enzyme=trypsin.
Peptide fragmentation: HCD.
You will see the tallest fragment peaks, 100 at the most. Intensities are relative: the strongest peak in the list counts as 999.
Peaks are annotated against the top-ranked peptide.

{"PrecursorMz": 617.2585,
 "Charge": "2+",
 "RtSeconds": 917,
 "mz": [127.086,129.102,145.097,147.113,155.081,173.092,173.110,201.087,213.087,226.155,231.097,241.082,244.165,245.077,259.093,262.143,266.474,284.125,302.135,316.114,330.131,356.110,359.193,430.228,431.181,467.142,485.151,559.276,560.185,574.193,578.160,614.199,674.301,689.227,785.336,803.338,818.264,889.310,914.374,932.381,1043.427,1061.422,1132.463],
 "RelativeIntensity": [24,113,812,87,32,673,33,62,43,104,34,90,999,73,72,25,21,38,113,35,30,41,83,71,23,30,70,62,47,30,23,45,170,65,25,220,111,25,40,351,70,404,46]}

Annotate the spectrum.
y1 +K at 147.113; y2 +P at 244.165; y3 +D at 359.193; y4 +A at 430.228; y5 +E at 559.276; y6 +D at 674.301; y7 +E at 803.338; y8 +E at 932.381; y9 +E at 1061.422; y10 +A at 1132.463; b2 +TA at 173.092; b3 +E at 302.135; b4 +E at 431.181; y1-H2O at 129.102; y2-H2O at 226.155; y7-H2O at 785.336; y8-H2O at 914.374; y9-H2O at 1043.427; b2-H2O at 155.081; b3-H2O at 284.125; a2 at 145.097; AE internal at 201.087; DP internal at 213.087; EE-CO internal at 231.097; EE-H2O internal at 241.082; ED internal at 245.077; EE internal at 259.093; DEA internal at 316.114; AEE internal at 330.131

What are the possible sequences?
TAEEEDEADPK, probability 99%

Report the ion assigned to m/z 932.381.
m/z 932.381 is labelled y8, which refers to the last 8 residues (EEDEADPK), charge 1+.